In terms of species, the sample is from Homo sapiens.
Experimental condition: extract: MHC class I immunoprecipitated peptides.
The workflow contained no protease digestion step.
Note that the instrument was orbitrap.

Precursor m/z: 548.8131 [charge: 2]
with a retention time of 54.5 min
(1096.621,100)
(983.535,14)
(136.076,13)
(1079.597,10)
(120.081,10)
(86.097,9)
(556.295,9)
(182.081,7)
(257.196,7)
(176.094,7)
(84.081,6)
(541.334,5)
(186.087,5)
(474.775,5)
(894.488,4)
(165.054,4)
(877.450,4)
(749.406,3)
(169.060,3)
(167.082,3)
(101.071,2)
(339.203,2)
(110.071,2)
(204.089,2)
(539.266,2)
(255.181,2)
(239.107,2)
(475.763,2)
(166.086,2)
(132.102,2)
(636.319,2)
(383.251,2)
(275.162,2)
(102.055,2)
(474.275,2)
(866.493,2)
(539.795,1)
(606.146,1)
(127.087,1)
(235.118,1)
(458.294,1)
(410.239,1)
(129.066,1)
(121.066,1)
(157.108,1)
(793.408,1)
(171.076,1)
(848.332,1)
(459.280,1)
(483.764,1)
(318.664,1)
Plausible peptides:
- RQRDPLQAL, 0.90
PTMs: none
Chemical formula: C46H81N17O14
Theoretical neutral mass: 1095.6149 Da
Backbone bonds with an ion: 3 of 8
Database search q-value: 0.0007
From protein: Nephrocystin-1 (NPHP1, O15259)
Position in protein: 5-13
Species: Homo sapiens
Observed mass: 1095.612 Da
Peak labels: 86.097 -> imm L/I, 101.071 -> imm Q, 132.102 -> y1, 318.664 -> b5-NH3++, 539.266 -> b4-NH3, 541.334 -> y5, 556.295 -> b4, 636.319 -> b5-NH3, 749.406 -> b6-NH3, 866.493 -> a7, 877.450 -> b7-NH3, 894.488 -> b7, 1096.621 -> p